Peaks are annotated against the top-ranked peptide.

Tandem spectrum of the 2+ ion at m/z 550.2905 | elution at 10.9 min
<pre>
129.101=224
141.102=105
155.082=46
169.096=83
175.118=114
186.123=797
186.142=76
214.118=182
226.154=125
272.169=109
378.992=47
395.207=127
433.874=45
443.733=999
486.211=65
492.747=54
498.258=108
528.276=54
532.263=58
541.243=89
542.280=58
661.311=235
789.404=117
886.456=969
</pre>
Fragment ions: 443.733 = y7++ | 886.456 = y7 | 186.123 = a2 | 661.311 = y5 | 214.118 = b2 | 395.207 = y6++ | 226.154 = int(PK) | 789.404 = y6 | 175.118 = y1 | 532.263 = y4
Best match: NVPKEEVER (confident, 99%)
Mods: none; Molecular formula: C46H78N14O17; Calculated monoisotopic mass: 1098.5669 Da; Precursor error: -0.4 ppm; Intensity explained: 76%; Precursor neutral mass: 1098.566 Da

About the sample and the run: The specimen is from Caenorhabditis elegans. Recorded for this sample: material: embryos; treatment: heat stress (26 °C); extract: GFP-Trap immunoprecipitation. Cleavage enzyme: trypsin. Acquired on Orbitrap Exploris 480 with HCD.